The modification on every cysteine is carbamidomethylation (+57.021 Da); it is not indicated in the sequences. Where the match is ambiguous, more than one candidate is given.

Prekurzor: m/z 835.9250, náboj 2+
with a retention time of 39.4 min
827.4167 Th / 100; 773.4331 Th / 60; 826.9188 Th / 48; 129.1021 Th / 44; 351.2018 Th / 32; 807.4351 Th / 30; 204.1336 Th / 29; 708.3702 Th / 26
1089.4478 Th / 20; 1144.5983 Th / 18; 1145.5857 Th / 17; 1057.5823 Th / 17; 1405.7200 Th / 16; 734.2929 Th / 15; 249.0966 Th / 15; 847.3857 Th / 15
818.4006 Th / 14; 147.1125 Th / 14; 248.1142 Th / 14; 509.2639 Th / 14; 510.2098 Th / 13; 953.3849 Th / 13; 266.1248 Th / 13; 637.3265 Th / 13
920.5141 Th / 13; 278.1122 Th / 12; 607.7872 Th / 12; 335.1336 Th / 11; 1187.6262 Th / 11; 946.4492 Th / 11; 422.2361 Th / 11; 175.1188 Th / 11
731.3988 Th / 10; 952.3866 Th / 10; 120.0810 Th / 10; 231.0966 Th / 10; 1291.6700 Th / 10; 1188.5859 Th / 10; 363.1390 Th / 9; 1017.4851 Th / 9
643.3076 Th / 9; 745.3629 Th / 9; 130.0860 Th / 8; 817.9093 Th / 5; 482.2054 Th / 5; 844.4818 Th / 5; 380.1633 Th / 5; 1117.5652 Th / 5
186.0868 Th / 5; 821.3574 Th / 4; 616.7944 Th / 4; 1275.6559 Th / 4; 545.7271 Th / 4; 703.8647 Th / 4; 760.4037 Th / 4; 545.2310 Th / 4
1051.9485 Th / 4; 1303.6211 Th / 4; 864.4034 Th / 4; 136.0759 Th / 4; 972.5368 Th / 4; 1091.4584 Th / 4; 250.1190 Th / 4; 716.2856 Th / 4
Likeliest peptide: QHNFSHIVAGASAFGK (0.99)
Chemical formula: C75H111N23O21; Calculated monoisotopic mass: 1669.8325 Da; Mass error: +1.8 ppm; Share of listed intensity explained: 65%; Bonds covered: 13 of 15; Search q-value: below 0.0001; Protein match: Electron transfer flavoprotein subunit alpha (A0A7M7ISG8); Residues: 105-120; Species: Nasonia vitripennis; Precursor neutral mass: 1669.835 Da; Order not fixed by the main ion series: Q1-H2, G10-A11
What each peak is: y1 147.1125 | y2 204.1336 | y3 351.2018 | y4 422.2361 | y5 509.2639 | y7 637.3265 | y8 708.3702 | y9 807.4351 | y10 920.5141 | y11 1057.5823 | y12 1144.5983 | y13 1291.6700 | y14 1405.7200 | b2 266.1248 | b3 380.1633 | b7 864.4034 | y1-H2O 129.1021 | y1-NH3 130.0860 | b2-H2O 248.1142 | b2-NH3 249.0966 | b3-NH3 363.1390 | b4-NH3 510.2098 | b6-NH3 734.2929 | b7-NH3 847.3857 | b8-NH3 946.4492 | b9-NH3 1017.4851 | b12-NH3^2 616.7944 | b13-NH3 1303.6211 | p-H2O^2 826.9188 | p-NH3^2 827.4167 | immonium F 120.0810

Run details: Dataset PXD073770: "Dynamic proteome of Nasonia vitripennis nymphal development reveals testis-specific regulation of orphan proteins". Sampled organism(s): Nasonia vitripennis. The peptides result from digestion with trypsin. These spectra were measured on Q Exactive HF.